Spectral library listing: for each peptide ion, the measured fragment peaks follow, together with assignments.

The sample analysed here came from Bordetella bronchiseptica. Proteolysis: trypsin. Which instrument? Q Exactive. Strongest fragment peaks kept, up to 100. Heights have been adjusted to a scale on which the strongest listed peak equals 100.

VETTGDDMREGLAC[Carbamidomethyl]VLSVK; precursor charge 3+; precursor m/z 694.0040
[102.0556, 25] <imm E>,
[104.3921, 15],
[110.0715, 17],
[115.9615, 5],
[120.0811, 32],
[129.1024, 33] <y1-H2O>,
[130.0865, 32] <y1-NH3>,
[133.0428, 14] <imm C(cam)>,
[136.0757, 13],
[143.1180, 19] <int. GL-CO>,
[146.7500, 4],
[147.1128, 42] <y1>,
[155.0808, 7],
[157.0970, 8],
[157.1335, 6] <int. LA-CO>,
[159.1124, 5] <int. SV-CO>,
[171.1128, 17] <int. GL>,
[173.1284, 6],
[175.1068, 11] <int. TT-CO>,
[175.1200, 11],
[183.1125, 14],
[185.0923, 7] <int. TT-H2O>,
[185.1272, 6] <int. LA>,
[187.1083, 5] <int. SV>,
[197.1275, 5],
[200.1394, 5],
[201.0874, 6],
[201.1236, 100] <a2>,
[203.1030, 11] <int. TT>,
[211.1077, 6] <b2-H2O>,
[228.1348, 11],
[229.1182, 68] <b2>,
[231.0967, 6] <int. ET>,
[232.1101, 6],
[246.1555, 7],
[246.1809, 13] <y2>,
[300.1558, 14] <int. EGL>,
[330.1638, 8] <b3>,
[333.2132, 22] <y3>,
[347.5356, 5],
[369.8277, 5],
[371.1932, 12] <int. EGLA>,
[417.5490, 9],
[446.2971, 14] <y4>,
[542.3127, 6],
[545.3586, 6] <y5>,
[551.7773, 5],
[594.3205, 8],
[681.8597, 7] <y12 2+>,
[682.8649, 7],
[705.3872, 5] <y6>,
[825.3990, 17] <y15 2+>,
[867.2434, 5],
[875.9317, 8] <y16 2+>,
[906.5031, 19],
[924.4631, 6],
[926.4449, 20] <y17 2+>,
[981.9532, 9] <y18-H2O 2+>,
[1031.5111, 15],
[1479.2313, 5],
[1519.7065, 6]
Assignment confidence: near certain

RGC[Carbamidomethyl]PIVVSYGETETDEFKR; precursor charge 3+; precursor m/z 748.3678
[101.0715, 21],
[102.0559, 16] <imm E>,
[104.4383, 10],
[104.4453, 15],
[110.0718, 38],
[115.0867, 13],
[116.0712, 7],
[119.0494, 13],
[120.0811, 86] <imm F>,
[129.0658, 8],
[129.1025, 59],
[130.0864, 14],
[136.0760, 100] <imm Y>,
[139.0866, 7],
[143.1178, 9],
[147.1135, 28],
[158.0923, 8] <y1-NH3>,
[159.0769, 9],
[159.0913, 7],
[167.0814, 14],
[169.0966, 8],
[171.1131, 9],
[171.1492, 6],
[173.1288, 13],
[175.1193, 70] <y1>,
[183.1487, 8],
[184.1077, 11],
[185.0929, 14],
[185.1653, 21],
[186.0873, 7],
[187.0717, 16],
[187.1087, 8],
[191.1177, 40],
[195.0770, 8],
[198.0877, 15],
[199.1433, 6],
[212.1036, 65],
[213.0868, 14],
[213.1599, 8],
[215.1404, 6],
[219.1132, 13],
[221.0919, 9],
[223.1072, 14],
[229.1173, 11],
[232.0760, 7],
[240.1348, 8],
[242.1139, 6],
[244.1653, 9],
[251.1017, 8],
[258.1440, 7],
[268.1660, 7],
[270.1072, 8],
[274.1877, 7],
[278.6548, 13],
[286.1414, 6],
[289.0952, 12],
[299.1355, 37],
[300.1183, 10],
[357.1758, 8],
[362.2038, 18],
[374.1596, 13] <b3>,
[417.7831, 9],
[435.2400, 8] <b8 2+>,
[450.2815, 9] <y3>,
[471.1703, 11],
[509.2726, 17],
[556.3040, 10] <a5>,
[579.3235, 17] <y4>,
[584.2973, 36] <b5>,
[624.2965, 7],
[639.2833, 8],
[655.3681, 22] <a6>,
[665.3713, 6],
[683.3680, 51] <b6>,
[694.3571, 8] <y5>,
[754.4457, 10],
[782.4344, 26] <b7>,
[795.3989, 26] <y6>,
[835.5167, 13],
[841.4702, 10] <a8>,
[851.4576, 15] <b8-H2O>,
[869.4703, 35] <b8>,
[882.3908, 9],
[902.4782, 7],
[924.4427, 16] <y7>,
[979.4380, 47],
[992.5615, 7],
[993.5393, 8],
[1024.4965, 8],
[1025.4944, 26] <y8>,
[1066.4803, 27],
[1069.5995, 11],
[1174.6367, 16],
[1180.5204, 16],
[1211.5568, 39] <y10>,
[1277.5730, 15],
[1374.6321, 10] <y11>,
[1461.6487, 13] <y12>,
[1560.6938, 6] <y13>,
[1863.6880, 7]
Assignment confidence: very likely

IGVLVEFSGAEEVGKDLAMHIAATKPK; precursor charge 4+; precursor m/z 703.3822
[102.0554, 11] <imm E>,
[104.0532, 4] <imm M>,
[110.0715, 48] <imm H>,
[120.0809, 37] <imm F>,
[129.0658, 4] <int. GA>,
[129.1023, 58] <y1-H2O>,
[136.0756, 19],
[143.1177, 6] <a2>,
[145.0603, 5] <int. SG>,
[147.1126, 11] <y1>,
[157.0970, 9] <int. GV>,
[171.1126, 48] <b2>,
[173.1282, 19],
[175.1191, 4],
[185.1647, 58] <int. VL-CO>,
[186.1228, 6] <int. GK>,
[201.0872, 7] <int. AE>,
[201.1231, 29] <int. VE-CO>,
[207.1123, 14],
[212.1389, 5] <int. TK-H2O>,
[213.1595, 37] <int. VL>,
[216.0975, 8] <int. SGA>,
[223.1553, 5] <int. HI-CO>,
[225.1594, 30],
[226.1543, 17] <y2-H2O>,
[229.1179, 33] <int. VE>,
[230.1493, 11] <int. TK>,
[231.1126, 9],
[235.1074, 19],
[244.1652, 58] <y2>,
[249.1228, 22] <int. EF-CO>,
[251.1500, 4] <int. HI>,
[259.0920, 4] <int. EE>,
[270.1808, 100] <b3>,
[274.1179, 4],
[277.1184, 7] <int. EF>,
[316.1501, 9],
[324.2259, 5],
[328.1288, 5],
[330.1290, 3] <int. AEE>,
[341.2535, 8],
[342.2022, 9] <int. LVE>,
[345.1403, 6] <int. SGAE>,
[346.1410, 6],
[354.2127, 5],
[355.2699, 15] <a4>,
[364.1497, 12],
[369.2490, 15] <int. GVLV>,
[372.2615, 8] <y3>,
[376.1859, 4] <int. VEF>,
[379.1746, 4],
[383.2651, 16] <b4>,
[387.1511, 5] <int. GAEE>,
[403.1600, 7],
[433.2665, 6] <y8 2+>,
[437.3129, 3],
[454.3374, 3],
[473.3071, 4] <y4>,
[474.1887, 9],
[498.2909, 4],
[544.3449, 9] <y5>,
[615.3815, 32] <y6>,
[622.3644, 6],
[656.0183, 4] <y19 3+>,
[663.3091, 4],
[678.3582, 3],
[685.0305, 6] <y20 3+>,
[715.4025, 6],
[728.4686, 15] <y7>,
[731.4182, 20],
[734.0551, 3] <y21 3+>,
[734.3919, 6] <y21 3+ M+1>,
[740.9186, 8] <y14 2+>,
[741.4231, 8] <y14 2+ M+1>,
[753.3757, 6],
[771.3904, 4],
[779.4095, 4],
[790.4536, 5] <y15 2+>,
[810.4274, 5],
[854.9743, 5] <y16 2+>,
[865.5306, 8] <y8>,
[878.4825, 9],
[919.4908, 5] <y17 2+>,
[919.9952, 6] <y17 2+ M+1>,
[955.5092, 5],
[983.5240, 8] <y19 2+>,
[996.5599, 4] <y9>,
[1027.0454, 10] <y20 2+>,
[1027.5414, 17] <y20 2+ M+1>,
[1041.5508, 6],
[1067.6046, 5] <y10>,
[1100.5741, 8] <y21 2+>,
[1140.5714, 4],
[1165.0768, 5],
[1165.5978, 7],
[1180.6731, 3],
[1204.5669, 4],
[1237.6737, 5],
[1295.7103, 6] <y12>,
[1481.8279, 5]
Assignment confidence: near certain

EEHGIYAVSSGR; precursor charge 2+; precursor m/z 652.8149
[102.0555, 8] <a1>,
[110.0717, 100] <imm H>,
[110.1121, 4],
[112.0516, 3],
[112.0874, 10] <imm R-NH3>,
[115.0869, 7],
[120.0814, 8],
[120.1873, 3],
[129.1025, 29],
[130.0866, 8],
[130.3362, 3],
[136.0759, 17] <imm Y>,
[138.0665, 5],
[141.1020, 5],
[143.1175, 5],
[147.1129, 13],
[155.0820, 5],
[156.0769, 7],
[158.0928, 12] <y1-NH3>,
[159.0769, 6],
[163.0618, 4],
[166.0615, 5],
[166.0866, 15],
[167.0930, 5] <int. HG-CO>,
[169.0972, 7] <int. VS-H2O>,
[173.0923, 6],
[175.1194, 41] <y1>,
[187.0706, 4],
[187.1073, 4] <int. VS>,
[187.1440, 7],
[195.0889, 27] <int. HG>,
[200.1025, 5],
[201.1236, 5],
[207.3094, 4],
[210.0251, 8],
[215.1404, 4],
[221.0928, 4],
[231.0979, 7] <a2>,
[241.0819, 4] <b2-H2O>,
[242.1110, 3],
[249.0985, 5] <int. EH-H2O>,
[258.1433, 4] <int. AVS>,
[262.1510, 15],
[267.1107, 6] <int. EH>,
[269.1064, 6],
[280.1780, 4],
[286.1483, 7],
[295.1030, 5],
[302.1442, 5] <y3-NH3>,
[303.1784, 5],
[308.1720, 7] <int. HGI>,
[309.1220, 6],
[319.1717, 6] <y3>,
[324.1306, 4] <int. EHG>,
[333.1859, 4],
[334.1770, 6] <int. GIY>,
[350.1429, 6],
[360.1314, 4],
[376.1816, 4],
[378.1401, 23] <b3-H2O>,
[396.1513, 16] <b3>,
[399.0456, 6],
[406.2062, 15] <y4>,
[416.2580, 5],
[427.0399, 10],
[429.0350, 4],
[435.1631, 20] <b4-H2O>,
[453.1720, 16] <b4>,
[455.9043, 4],
[469.0496, 8],
[471.0494, 5],
[474.2853, 6],
[480.7162, 4],
[486.0741, 6],
[505.2728, 10] <y5>,
[520.2515, 11],
[523.7724, 21] <y10 2+>,
[539.8878, 4],
[548.2512, 8] <b5-H2O>,
[566.2611, 4] <b5>,
[571.2834, 11],
[576.3073, 21] <y6>,
[585.7085, 4],
[589.3436, 7],
[619.2644, 5],
[643.8099, 7] <precursor-H2O 2+>,
[683.3235, 5],
[717.3833, 6],
[739.3760, 45] <y7>,
[743.3871, 4],
[748.3533, 4],
[774.4072, 9],
[818.4417, 30],
[841.4016, 5],
[852.4587, 19] <y8>,
[895.4238, 5],
[909.4807, 57] <y9>,
[1037.4343, 11],
[1046.5367, 8] <y10>,
[1060.5084, 4]
Assignment confidence: near certain

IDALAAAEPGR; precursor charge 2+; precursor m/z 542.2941
[101.0715, 11],
[102.0558, 9] <imm E>,
[104.4813, 13],
[104.4877, 9],
[110.0717, 35],
[112.0874, 9] <imm R-NH3>,
[113.0708, 6],
[115.0867, 6],
[116.0712, 10],
[120.0732, 9],
[120.0812, 100],
[129.1026, 24],
[130.0500, 6],
[130.0657, 6],
[130.0865, 9],
[136.0760, 30],
[141.1023, 12],
[143.0812, 9],
[143.1181, 10],
[147.1128, 17],
[155.0814, 8],
[157.1335, 16],
[158.0928, 13] <y1-NH3>,
[159.0914, 5],
[169.0968, 17],
[169.1335, 7],
[171.1130, 6],
[173.1290, 6],
[175.1191, 40] <y1>,
[183.1126, 13],
[185.0923, 10],
[185.1283, 10],
[185.1645, 10],
[186.0881, 5],
[187.0714, 7],
[187.7419, 4],
[195.0777, 5],
[201.1234, 12] <a2>,
[203.1035, 5],
[207.1130, 7],
[219.1493, 35],
[228.1324, 6],
[229.1175, 44] <b2>,
[230.1246, 4],
[244.0931, 8],
[244.1649, 7],
[246.1557, 11],
[247.1446, 7],
[249.1263, 4],
[251.1518, 5],
[254.4293, 6],
[300.1551, 33] <b3>,
[311.1679, 5],
[312.1653, 16] <y3-NH3>,
[329.1942, 23] <y3>,
[367.2346, 5],
[371.1924, 8] <int. DALA>,
[417.9081, 5],
[417.9544, 8],
[425.7226, 6],
[429.9813, 5],
[431.8150, 5],
[529.2704, 11] <y5>,
[593.3090, 7],
[600.3087, 16] <y6>,
[671.3484, 39] <y7>,
[771.3672, 5],
[784.4290, 10] <y8>,
[803.4343, 7],
[836.3911, 14],
[837.3843, 8],
[916.5296, 7],
[970.4986, 6] <y10>,
[1039.8903, 6]
Assignment confidence: near certain

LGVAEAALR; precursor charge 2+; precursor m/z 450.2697
[101.0712, 5],
[102.0555, 14] <imm E>,
[103.0543, 5],
[104.4798, 4],
[104.4950, 9],
[106.7540, 3],
[109.7636, 3],
[110.0714, 7],
[112.0871, 7] <imm R-NH3>,
[115.0868, 7],
[116.0710, 6],
[120.0732, 5],
[120.0812, 65],
[122.2367, 3],
[127.0867, 8],
[129.0659, 6],
[129.1025, 100],
[130.0864, 7],
[136.0756, 10],
[140.0075, 3],
[143.1180, 14] <a2>,
[147.1130, 6],
[155.0817, 14],
[157.1337, 4],
[158.0924, 15] <y1-NH3>,
[166.0858, 5],
[171.0755, 5],
[171.1131, 22] <b2>,
[173.0928, 4],
[173.1295, 5],
[175.1192, 50] <y1>,
[183.1129, 6],
[185.1652, 4],
[199.1812, 7],
[200.1398, 22],
[201.0867, 6],
[201.1231, 6],
[207.5045, 3],
[228.1338, 8] <int. GVA>,
[243.1333, 13],
[246.1564, 5],
[255.1446, 10],
[258.1084, 4],
[262.1506, 7],
[268.1655, 6],
[270.1812, 3] <b3>,
[271.1763, 5] <y2-NH3>,
[272.1226, 7] <int. AEA>,
[272.1710, 4],
[296.1603, 8],
[311.1725, 5],
[317.1923, 9],
[343.1619, 5] <int. AEAA>,
[359.2386, 4] <y3>,
[364.1574, 4],
[375.2359, 5],
[388.2318, 20],
[417.9582, 5],
[430.2772, 14] <y4>,
[435.2709, 3],
[447.0988, 4],
[459.2677, 32],
[472.2866, 11],
[488.3228, 3],
[551.5195, 4],
[559.3195, 18] <y5>,
[570.2998, 6],
[571.3580, 7],
[588.3048, 15],
[630.3571, 40] <y6>,
[672.4019, 21],
[673.3970, 7],
[725.4271, 6],
[729.4197, 5] <y7>,
[730.4369, 5],
[743.4395, 13],
[786.4463, 19] <y8>,
[874.3708, 3]
Assignment confidence: near certain